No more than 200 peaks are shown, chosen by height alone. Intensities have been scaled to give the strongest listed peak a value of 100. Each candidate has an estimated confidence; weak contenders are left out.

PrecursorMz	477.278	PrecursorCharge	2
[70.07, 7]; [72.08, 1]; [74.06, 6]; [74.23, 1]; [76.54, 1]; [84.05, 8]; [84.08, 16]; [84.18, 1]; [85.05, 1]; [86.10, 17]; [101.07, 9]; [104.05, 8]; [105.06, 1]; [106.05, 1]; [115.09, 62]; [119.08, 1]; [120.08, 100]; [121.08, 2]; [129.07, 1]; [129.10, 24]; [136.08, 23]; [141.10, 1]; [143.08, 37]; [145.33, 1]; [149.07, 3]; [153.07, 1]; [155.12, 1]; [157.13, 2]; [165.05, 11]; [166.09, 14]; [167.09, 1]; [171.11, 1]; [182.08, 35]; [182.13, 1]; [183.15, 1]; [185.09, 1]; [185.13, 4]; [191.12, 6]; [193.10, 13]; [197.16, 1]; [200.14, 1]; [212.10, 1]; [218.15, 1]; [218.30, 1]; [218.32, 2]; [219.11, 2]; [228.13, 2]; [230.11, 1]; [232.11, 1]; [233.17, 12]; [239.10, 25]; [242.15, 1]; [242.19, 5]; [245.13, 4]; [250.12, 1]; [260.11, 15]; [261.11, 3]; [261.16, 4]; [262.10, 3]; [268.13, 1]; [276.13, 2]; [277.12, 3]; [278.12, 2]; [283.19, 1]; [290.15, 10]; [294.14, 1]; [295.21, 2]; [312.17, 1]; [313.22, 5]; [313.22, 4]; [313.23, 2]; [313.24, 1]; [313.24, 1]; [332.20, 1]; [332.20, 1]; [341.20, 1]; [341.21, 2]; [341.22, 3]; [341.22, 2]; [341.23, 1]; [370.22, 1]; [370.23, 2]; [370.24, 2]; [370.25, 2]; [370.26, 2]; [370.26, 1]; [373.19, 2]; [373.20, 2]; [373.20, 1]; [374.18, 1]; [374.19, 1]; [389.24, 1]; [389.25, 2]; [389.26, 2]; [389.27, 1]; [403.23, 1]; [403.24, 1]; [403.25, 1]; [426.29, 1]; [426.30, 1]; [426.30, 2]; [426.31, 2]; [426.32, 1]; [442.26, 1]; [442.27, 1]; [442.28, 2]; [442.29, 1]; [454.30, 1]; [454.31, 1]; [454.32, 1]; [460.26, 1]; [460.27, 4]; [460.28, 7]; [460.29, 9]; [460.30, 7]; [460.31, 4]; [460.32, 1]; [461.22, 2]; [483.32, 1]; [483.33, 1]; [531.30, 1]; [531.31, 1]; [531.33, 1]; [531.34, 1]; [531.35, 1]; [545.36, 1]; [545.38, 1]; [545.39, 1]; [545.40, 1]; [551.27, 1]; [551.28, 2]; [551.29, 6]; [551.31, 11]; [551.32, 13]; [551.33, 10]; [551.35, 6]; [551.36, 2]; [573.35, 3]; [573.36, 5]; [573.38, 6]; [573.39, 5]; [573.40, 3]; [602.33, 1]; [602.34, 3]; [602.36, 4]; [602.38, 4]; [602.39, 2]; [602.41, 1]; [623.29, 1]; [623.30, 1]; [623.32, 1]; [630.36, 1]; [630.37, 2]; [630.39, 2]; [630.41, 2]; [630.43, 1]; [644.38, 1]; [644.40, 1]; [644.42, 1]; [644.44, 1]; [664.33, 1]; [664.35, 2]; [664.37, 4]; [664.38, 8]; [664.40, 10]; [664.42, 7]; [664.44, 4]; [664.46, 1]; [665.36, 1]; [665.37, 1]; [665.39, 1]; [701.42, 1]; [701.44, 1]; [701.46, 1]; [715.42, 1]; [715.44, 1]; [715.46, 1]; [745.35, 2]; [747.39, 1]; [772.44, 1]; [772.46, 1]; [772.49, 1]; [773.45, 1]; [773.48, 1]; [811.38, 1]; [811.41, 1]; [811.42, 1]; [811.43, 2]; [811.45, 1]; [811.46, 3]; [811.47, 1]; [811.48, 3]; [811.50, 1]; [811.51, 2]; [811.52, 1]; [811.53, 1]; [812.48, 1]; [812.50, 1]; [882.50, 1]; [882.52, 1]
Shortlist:
#1 AAFLKAIGY - confident
Modified residues: none; Calculated mass: 952.5382 Da; Share of listed intensity explained: 52%; Bond coverage: 8 of 8; Protein match: Splicing factor 3B subunit 1 (SF3B1, O75533); Residues: 744-752; Organism: Homo sapiens
Marked peaks: F immonium (120.08), a(2) (115.09), b(2) (143.08), y(1) (182.08), y(2) (239.10), Y immonium (136.08), L/I immonium (86.10), K-NH3 immonium (84.08), y(5) (551.32), internal FL-CO (233.17), b(3) (290.15), y(6) (664.40), internal AFLK (460.29), internal AF-CO (191.12), internal LK (242.19), internal AI (185.13), internal FL (261.16), b(6) (602.36), internal LKA (313.22), F immonium M+1 (121.08), internal AF (219.11), internal LKAI (426.30), internal AI-CO (157.13), internal FLK (389.25), b(5) (531.33), y(7) (811.47), b(4) (403.24), internal AFL (332.20), internal KA (200.14), b(8) (772.46), y(8) (882.50), internal IG (171.11), b(7) (715.44), internal AIG (242.15)

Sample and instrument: Sample: Homo sapiens. The sample: extract: MHC class I immunoprecipitated peptides. No protease step here; the peptides were measured undigested. Measurements were performed with orbitrap as the instrument.